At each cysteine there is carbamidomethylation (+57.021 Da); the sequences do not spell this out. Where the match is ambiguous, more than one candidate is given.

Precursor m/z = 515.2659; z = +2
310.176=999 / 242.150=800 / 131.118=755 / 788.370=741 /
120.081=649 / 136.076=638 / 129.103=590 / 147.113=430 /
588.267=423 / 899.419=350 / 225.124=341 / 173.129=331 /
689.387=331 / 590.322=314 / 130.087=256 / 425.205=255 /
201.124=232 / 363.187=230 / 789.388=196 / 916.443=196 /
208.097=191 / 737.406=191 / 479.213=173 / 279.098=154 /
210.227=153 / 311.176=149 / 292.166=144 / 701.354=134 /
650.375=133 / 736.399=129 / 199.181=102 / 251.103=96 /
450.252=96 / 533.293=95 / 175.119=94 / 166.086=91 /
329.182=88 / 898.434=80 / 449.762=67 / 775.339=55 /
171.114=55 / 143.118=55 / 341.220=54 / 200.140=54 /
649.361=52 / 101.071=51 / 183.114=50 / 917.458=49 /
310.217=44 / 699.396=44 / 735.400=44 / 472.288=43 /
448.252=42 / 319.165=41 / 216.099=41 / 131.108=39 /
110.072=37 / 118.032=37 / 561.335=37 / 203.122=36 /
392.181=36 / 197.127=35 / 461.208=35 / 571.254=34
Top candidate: IQSIYDYK - 0.99
Matched intensity: 55%
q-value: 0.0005
Source protein: CRISPR-associated protein, CXXC-CXXC (CD630_29810, Q184H0)
Neutral mass: 1028.517 Da
Stretches of unproven order: none
Matched peaks: Imm-Q at 101.071, y1-18 at 129.103, y1-17 at 130.087, Imm-Y at 136.076, y1 at 147.113, internal SI-28 at 173.129, internal SI-18 at 183.114, internal SI at 201.124, internal QS at 216.099, b2-17 at 225.124, b2 at 242.150, internal YD-28 at 251.103, internal YD at 279.098, y2-18 at 292.166, y2 at 310.176, b3 at 329.182, internal IYD at 392.181, y3 at 425.205, internal SIYD at 479.213, y4 at 588.267, y5 at 701.354, y7-18 at 898.434, y7-17 at 899.419, y7 at 916.443

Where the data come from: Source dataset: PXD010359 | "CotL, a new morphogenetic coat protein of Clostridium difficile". organism=Clostridioides difficile 630. Proteins were digested with trypsin. Instrument and fragmentation method: Q Exactive HF, HCD.